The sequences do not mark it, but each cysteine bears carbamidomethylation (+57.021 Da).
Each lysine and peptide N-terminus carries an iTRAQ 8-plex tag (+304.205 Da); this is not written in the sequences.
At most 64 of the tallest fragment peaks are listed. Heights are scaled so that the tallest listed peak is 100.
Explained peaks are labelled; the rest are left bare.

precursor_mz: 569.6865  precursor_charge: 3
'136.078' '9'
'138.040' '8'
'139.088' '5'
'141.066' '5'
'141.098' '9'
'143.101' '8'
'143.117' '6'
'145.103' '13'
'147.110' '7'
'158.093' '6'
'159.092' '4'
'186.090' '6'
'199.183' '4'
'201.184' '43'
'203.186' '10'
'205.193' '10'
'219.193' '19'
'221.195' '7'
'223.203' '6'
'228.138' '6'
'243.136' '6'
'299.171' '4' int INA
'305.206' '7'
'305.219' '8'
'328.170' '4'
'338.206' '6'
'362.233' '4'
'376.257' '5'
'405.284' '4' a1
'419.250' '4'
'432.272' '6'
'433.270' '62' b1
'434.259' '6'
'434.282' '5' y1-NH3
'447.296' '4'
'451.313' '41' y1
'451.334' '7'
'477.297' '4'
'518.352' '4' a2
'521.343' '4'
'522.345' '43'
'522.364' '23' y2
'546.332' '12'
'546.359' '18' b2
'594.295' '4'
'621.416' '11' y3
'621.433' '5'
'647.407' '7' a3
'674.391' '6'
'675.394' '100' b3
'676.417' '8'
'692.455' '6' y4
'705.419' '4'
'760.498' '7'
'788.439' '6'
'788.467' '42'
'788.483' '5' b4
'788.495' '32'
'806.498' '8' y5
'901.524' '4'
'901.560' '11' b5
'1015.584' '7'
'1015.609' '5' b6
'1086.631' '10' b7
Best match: QLELINAVAK, probability 0.99
Molecular formula: C63[13C]14H135N19[15N]2O21 | Calculated mass: 1706.0552 Da | Error: -10.2 ppm | Intensity explained: 42% | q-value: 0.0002 | Observed mass: 1706.038 Da | Order taken from the database: none

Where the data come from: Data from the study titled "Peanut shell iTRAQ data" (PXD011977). Sample from Arachis hypogaea. Sample conditions: run type: fraction series; material: shell; extract: high-pH reversed-phase peptide fraction; itraq channels: mixed treatment conditions. Proteins were cut into peptides with trypsin. Acquisition instrument: TripleTOF 5600.